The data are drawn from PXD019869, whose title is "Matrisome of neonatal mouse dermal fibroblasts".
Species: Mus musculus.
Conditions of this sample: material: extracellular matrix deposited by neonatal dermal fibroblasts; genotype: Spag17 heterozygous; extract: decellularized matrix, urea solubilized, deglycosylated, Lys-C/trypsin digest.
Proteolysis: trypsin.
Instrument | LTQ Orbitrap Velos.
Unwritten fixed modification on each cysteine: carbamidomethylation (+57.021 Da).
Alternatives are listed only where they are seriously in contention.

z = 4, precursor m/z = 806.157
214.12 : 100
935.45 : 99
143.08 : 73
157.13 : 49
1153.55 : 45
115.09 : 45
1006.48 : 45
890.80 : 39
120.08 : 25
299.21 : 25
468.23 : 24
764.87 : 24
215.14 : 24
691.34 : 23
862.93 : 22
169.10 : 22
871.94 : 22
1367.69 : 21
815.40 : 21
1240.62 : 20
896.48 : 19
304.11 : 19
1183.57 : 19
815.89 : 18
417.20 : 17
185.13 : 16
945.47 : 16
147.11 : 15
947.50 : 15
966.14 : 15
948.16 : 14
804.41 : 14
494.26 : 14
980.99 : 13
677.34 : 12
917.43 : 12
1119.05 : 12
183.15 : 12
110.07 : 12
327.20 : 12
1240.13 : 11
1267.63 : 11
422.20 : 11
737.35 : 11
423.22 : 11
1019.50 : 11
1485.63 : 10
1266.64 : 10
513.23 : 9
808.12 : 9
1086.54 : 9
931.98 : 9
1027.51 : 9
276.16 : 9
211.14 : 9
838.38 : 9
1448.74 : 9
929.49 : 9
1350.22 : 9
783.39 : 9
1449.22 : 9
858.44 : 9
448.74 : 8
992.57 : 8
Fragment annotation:
147.11 y1 +K
276.16 y2 +E
423.22 y3 +F
494.26 y4 +A
737.35 y6 +NE
838.38 y7 +T
935.45 y8 +P
468.23 y8(2+)
1006.48 y9 +A
1153.55 y10 +F
1266.64 y11 +L
1367.69 y12 +T
1119.05 y20(2+)
1183.57 y21(2+) +E
1240.13 y22(2+) +L
143.08 b2 +AA
214.12 b3 +A
327.20 b4 +I
917.43 y8-18
115.09 a2
299.21 a4
157.13 int. AI-28
169.10 int. AP
185.13 int. AI
215.14 int. IT
304.11 int. TSD
417.20 int. ITSD
513.23 int. PTNEA
110.07 imm H
120.08 imm F
1240.62 y22(2+) isotope
Best candidate: AAAITSDLLESLGRDGHFTLFAPTNEAFEK (confidence 99%)
Calculated mass: 3220.6041 Da
Taxon: Mus musculus
Precursor neutral mass: 3220.599 Da